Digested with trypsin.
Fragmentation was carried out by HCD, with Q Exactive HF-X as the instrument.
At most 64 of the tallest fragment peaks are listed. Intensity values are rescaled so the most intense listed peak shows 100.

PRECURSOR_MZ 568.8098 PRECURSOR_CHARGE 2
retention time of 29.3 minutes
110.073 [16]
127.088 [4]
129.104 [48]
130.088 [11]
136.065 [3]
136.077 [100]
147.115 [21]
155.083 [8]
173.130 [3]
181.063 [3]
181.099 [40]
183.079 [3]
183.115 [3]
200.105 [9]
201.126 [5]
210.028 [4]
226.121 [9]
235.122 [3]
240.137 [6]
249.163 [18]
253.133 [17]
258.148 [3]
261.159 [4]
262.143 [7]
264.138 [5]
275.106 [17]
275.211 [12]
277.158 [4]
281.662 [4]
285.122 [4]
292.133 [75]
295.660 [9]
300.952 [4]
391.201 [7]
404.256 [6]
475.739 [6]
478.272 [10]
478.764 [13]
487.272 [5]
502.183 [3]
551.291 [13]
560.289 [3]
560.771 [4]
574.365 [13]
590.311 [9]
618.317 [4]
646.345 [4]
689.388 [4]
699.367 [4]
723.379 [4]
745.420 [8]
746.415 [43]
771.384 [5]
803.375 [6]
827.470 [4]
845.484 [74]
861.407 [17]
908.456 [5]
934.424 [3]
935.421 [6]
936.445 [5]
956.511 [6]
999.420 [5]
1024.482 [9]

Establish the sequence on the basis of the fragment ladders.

Precursor at m/z 568.8098 and 2+, hence neutral mass 1135.605 Da.

y series, C-terminal end first, starting from the mass of water plus a proton (19.018):
y1 147.115: +128.097 = K
y2 275.211: +128.096 = K
y3 404.256: +129.045 = E
y5 574.365: +170.109 = perhaps A + V, or G + L/I (order unknown)
y6 689.388: +115.023 = D
y7 746.415: +57.027 = G
y8 845.484: +99.069 = V
Taking the last y ion from MH+ leaves 291.13 = perhaps Q + Y (order unknown)

Start at 1.007 (a proton) and follow the b series from the N-terminus:
b2 292.133: +291.126 = perhaps Q + Y (order unknown)
b3 391.201: +99.068 = V

The steps fix [291.126 Da]VGD[170.109 Da]EKK, where a mass stands for residues that they leave open.

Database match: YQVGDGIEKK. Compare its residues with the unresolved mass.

291.126: YQ, 291.122 by calculation
170.109: GI, 170.106 by calculation
Peptide mass: 1135.587 Da (calculated).

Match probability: 99%
Peak annotations: 136.077 -> immonium Y, 292.133 -> b2, 845.484 -> y8, 129.104 -> y1-H2O, 746.415 -> y7, 147.115 -> y1, 275.106 -> b2-NH3, 574.365 -> y5, 478.764 -> y9-NH3++, 275.211 -> y2, 130.088 -> y1-NH3, 478.272 -> y9-H2O++, 391.201 -> b3, 956.511 -> y9-NH3, 240.137 -> EK-H2O internal, 404.256 -> y3, 264.138 -> a2, 487.272 -> y9++, 827.470 -> y8-H2O, 689.388 -> y6, 560.289 -> precursor-NH3++, 258.148 -> EK internal